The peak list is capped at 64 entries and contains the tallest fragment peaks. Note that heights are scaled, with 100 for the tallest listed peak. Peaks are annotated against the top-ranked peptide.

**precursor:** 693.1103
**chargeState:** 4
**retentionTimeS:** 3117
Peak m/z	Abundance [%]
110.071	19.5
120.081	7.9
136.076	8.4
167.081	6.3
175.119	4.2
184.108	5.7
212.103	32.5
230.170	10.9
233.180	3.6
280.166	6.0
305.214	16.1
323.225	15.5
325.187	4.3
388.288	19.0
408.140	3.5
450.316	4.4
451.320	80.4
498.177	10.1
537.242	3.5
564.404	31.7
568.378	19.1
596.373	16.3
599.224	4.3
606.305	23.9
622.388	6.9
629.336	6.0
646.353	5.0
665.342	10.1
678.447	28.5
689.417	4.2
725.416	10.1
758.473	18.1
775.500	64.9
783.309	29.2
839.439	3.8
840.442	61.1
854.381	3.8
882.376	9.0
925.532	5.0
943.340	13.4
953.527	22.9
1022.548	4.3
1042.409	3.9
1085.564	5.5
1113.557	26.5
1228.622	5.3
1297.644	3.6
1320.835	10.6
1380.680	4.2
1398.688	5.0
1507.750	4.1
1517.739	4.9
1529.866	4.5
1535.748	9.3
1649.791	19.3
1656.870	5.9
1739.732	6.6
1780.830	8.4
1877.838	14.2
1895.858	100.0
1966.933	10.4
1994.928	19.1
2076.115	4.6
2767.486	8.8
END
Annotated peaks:
  451.320 y1
  564.404 y2
  678.447 y3
  775.500 y4
  1656.870 y12
  606.305 y13³⁺
  596.373 b2
  725.416 b3
  840.442 b4
  953.527 b5
  1113.557 b6
  1297.644 b8
  1398.688 b9
  1535.748 b10
  1649.791 b11
  1780.830 b12
  1895.858 b13
  1994.928 b14
  758.473 y4-NH3
  1380.680 b9-H2O
  1517.739 b10-H2O
  1877.838 b13-H2O
  568.378 a2
  925.532 a5
  1085.564 a6
  1507.750 a10
  1966.933 a14
  184.108 int(PN-CO)
  212.103 int(PN)
  325.187 int(PNI)
  408.140 int(YED)
  498.177 int(HNMD)
  537.242 int(PSTHN)
  110.071 immonium H
  136.076 immonium Y
  305.214 tag ion
Putative IDs:
  [TMTpro]-KYEDIC[Carbamidomethyl]PSTHNMDVPNIK[TMTpro] 0.75
  K[TMTpro]YEDIC[Carbamidomethyl]PSTHNMDVPNIK[TMTpro] 0.25
The doubt is over which residue is modified.

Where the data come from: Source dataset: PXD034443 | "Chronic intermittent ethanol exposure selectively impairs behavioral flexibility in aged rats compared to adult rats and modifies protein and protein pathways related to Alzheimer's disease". The biological material was derived from Rattus norvegicus. The sample: material: hippocampus; time: young adult (8 weeks old at start); tmt mix: ethanol gavage and water gavage rats; fraction: 21. Cleaved with trypsin. The spectra were recorded on Q Exactive HF.